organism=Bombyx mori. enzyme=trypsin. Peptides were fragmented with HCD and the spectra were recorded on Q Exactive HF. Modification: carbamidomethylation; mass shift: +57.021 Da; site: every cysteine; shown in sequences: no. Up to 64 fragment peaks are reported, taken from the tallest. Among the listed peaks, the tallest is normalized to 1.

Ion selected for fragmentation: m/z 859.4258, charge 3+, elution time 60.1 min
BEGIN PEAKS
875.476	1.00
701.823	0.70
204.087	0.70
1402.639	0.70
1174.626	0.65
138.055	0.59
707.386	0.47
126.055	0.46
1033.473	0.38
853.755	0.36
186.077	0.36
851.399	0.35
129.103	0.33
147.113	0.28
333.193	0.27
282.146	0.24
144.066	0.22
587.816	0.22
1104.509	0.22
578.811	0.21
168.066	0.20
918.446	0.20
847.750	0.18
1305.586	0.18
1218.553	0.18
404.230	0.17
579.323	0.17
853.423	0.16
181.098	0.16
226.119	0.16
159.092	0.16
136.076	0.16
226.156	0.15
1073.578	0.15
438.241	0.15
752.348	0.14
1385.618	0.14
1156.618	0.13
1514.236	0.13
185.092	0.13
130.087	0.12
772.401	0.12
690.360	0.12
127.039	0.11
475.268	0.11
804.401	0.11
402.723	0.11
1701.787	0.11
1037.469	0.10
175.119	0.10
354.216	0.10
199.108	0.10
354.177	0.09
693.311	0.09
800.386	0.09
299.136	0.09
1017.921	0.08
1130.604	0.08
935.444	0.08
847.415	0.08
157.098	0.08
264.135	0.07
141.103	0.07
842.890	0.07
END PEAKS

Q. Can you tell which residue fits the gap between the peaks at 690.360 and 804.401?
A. The two peaks differ by 114.041; this matches asparagine (N), residue mass 114.043.

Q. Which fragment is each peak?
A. b8+ 875.476; y13++ 701.823; y13+ 1402.639; b11+ 1174.626; b6+ 707.386; y9+ 1033.473; precursor-NH3+++ 853.755; y16++ 851.399; y1-H2O+ 129.103; y1+ 147.113; y2+ 333.193; b11++ 587.816; y10+ 1104.509; b11-H2O++ 578.811; y8+ 918.446; y12+ 1305.586; y11+ 1218.553; y3+ 404.230; b5+ 579.323; precursor-H2O+++ 853.423; internal PT-H2O 181.098; internal PQ 226.119; imm W 159.092; b2+ 226.156; b10+ 1073.578; b8++ 438.241; y14++ 752.348; y13-NH3+ 1385.618; b11-H2O+ 1156.618; internal PS 185.092; y1-NH3+ 130.087; b15++ 772.401; y6+ 690.360; y4+ 475.268; y7+ 804.401; b7++ 402.723; y16+ 1701.787; b3+ 354.216; internal PT 199.108; internal QPQ 354.177; y13-NH3++ 693.311; internal PSN 299.136; y18++ 935.444; internal PS-CO 157.098; y16-NH3++ 842.890

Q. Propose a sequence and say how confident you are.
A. KPQPQQPAPTTPSNADNNNTAAWK, secure